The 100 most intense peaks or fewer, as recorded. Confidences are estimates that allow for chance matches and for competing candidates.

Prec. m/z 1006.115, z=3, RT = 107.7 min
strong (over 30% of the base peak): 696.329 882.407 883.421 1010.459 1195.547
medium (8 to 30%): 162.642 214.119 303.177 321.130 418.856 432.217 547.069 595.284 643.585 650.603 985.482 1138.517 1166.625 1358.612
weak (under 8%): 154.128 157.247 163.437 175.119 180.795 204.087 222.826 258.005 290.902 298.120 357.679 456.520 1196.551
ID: LDWDDRAVNDLEDTYGQQWTYEQR (prob. 0.90)
PTMs: none
Share of listed intensity explained: 64%
Bonds covered: 10 of 23
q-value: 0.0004
Protein: Sodium/potassium-transporting ATPase subunit alpha (LOC113045082, A0A6P6JMQ2)
Peak labels:
mz,ion
175.119,y1
303.177,y2
432.217,y3
595.284,y4
696.329,y5
882.407,y6
1010.459,y7
1138.517,y8
1195.547,y9
1358.612,y10
214.119,internal VN
1196.551,y9 iso1

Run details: The sample analysed here came from Carassius carassius. Recorded for this sample: material: brain; extract: phosphopeptides (TiO2 enrichment). Protease for the digest: trypsin. The instrument used was Q Exactive.